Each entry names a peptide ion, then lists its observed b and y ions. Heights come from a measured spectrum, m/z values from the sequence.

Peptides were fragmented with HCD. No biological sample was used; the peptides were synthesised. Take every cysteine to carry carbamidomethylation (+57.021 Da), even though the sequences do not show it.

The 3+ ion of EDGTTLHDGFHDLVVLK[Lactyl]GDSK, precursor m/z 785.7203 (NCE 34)
147.113 (rel. int. 0.328) = y(1)
234.145 (rel. int. 0.778) = y(2)
245.077 (rel. int. 0.177) = b(2)
302.098 (rel. int. 0.068) = b(3)
349.172 (rel. int. 0.127) = y(3)
403.146 (rel. int. 0.054) = b(4)
406.193 (rel. int. 0.685) = y(4)
573.324 (rel. int. 0.025) = y(10)++
605.760 (rel. int. 0.076) = b(11)++
606.309 (rel. int. 0.726) = y(5)
641.854 (rel. int. 0.113) = y(11)++
663.273 (rel. int. 0.688) = b(12)++
719.393 (rel. int. 0.711) = y(6)
719.815 (rel. int. 0.299) = b(13)++
743.899 (rel. int. 0.038) = y(13)++
754.337 (rel. int. 0.069) = b(7)
769.350 (rel. int. 0.172) = b(14)++
801.412 (rel. int. 0.106) = y(14)++
818.462 (rel. int. 1.000) = y(7)
818.884 (rel. int. 0.065) = b(15)++
869.364 (rel. int. 0.077) = b(8)
869.942 (rel. int. 0.332) = y(15)++
917.530 (rel. int. 0.592) = y(8)
926.385 (rel. int. 0.058) = b(9)
926.484 (rel. int. 0.141) = y(16)++
977.007 (rel. int. 0.118) = y(17)++
1030.614 (rel. int. 0.366) = y(9)
1056.042 (rel. int. 0.058) = y(19)++
1073.453 (rel. int. 0.143) = b(10)
1113.556 (rel. int. 0.027) = y(20)++
1145.641 (rel. int. 0.439) = y(10)
1282.700 (rel. int. 0.105) = y(11)
1325.539 (rel. int. 0.034) = b(12)
1429.769 (rel. int. 0.028) = y(12)
1438.623 (rel. int. 0.033) = b(13)
1486.790 (rel. int. 0.078) = y(13)
1601.817 (rel. int. 0.066) = y(14)
1738.876 (rel. int. 0.025) = y(15)
1749.844 (rel. int. 0.027) = b(16)

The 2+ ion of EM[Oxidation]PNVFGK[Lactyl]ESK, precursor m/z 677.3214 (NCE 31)
147.113 (rel. int. 0.641) = y(1)
234.145 (rel. int. 0.288) = y(2)
277.085 (rel. int. 0.496) = b(2)
374.138 (rel. int. 0.006) = b(3)
539.282 (rel. int. 0.506) = y(9)++
563.304 (rel. int. 0.141) = y(4)
587.249 (rel. int. 0.078) = b(5)
604.269 (rel. int. 0.054) = b(10)++
612.800 (rel. int. 0.015) = y(10)++
620.325 (rel. int. 0.405) = y(5)
767.393 (rel. int. 0.750) = y(6)
866.462 (rel. int. 0.240) = y(7)
980.505 (rel. int. 0.159) = y(8)
991.455 (rel. int. 0.033) = b(8)
1077.557 (rel. int. 1.000) = y(9)
1120.498 (rel. int. 0.027) = b(9)

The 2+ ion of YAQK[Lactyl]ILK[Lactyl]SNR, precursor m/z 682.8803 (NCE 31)
175.119 (rel. int. 0.251) = y(1)
235.108 (rel. int. 0.294) = b(2)
289.162 (rel. int. 0.119) = y(2)
345.201 (rel. int. 0.034) = y(5)++
363.166 (rel. int. 0.233) = b(3)
376.194 (rel. int. 0.527) = y(3)
401.743 (rel. int. 0.028) = y(6)++
501.801 (rel. int. 0.048) = y(7)++
563.282 (rel. int. 0.314) = b(4)
565.830 (rel. int. 0.104) = y(8)++
576.310 (rel. int. 0.611) = y(4)
676.366 (rel. int. 0.091) = b(5)
689.394 (rel. int. 0.931) = y(5)
789.451 (rel. int. 0.034) = b(6)
802.478 (rel. int. 1.000) = y(6)
989.567 (rel. int. 0.005) = b(7)
1002.594 (rel. int. 0.543) = y(7)
1130.653 (rel. int. 0.236) = y(8)
1190.642 (rel. int. 0.002) = b(9)
1201.690 (rel. int. 0.053) = y(9)

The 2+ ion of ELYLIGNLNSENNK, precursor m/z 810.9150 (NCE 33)
147.113 (rel. int. 0.229) = y(1)
243.134 (rel. int. 0.739) = b(2)
261.156 (rel. int. 0.081) = y(2)
375.199 (rel. int. 0.241) = y(3)
406.197 (rel. int. 0.710) = b(3)
504.241 (rel. int. 0.114) = y(4)
519.281 (rel. int. 0.123) = b(4)
591.273 (rel. int. 0.260) = y(5)
705.316 (rel. int. 0.208) = y(6)
818.400 (rel. int. 0.147) = y(7)
932.443 (rel. int. 0.132) = y(8)
989.465 (rel. int. 1.000) = y(9)
1102.549 (rel. int. 0.470) = y(10)
1215.633 (rel. int. 0.217) = y(11)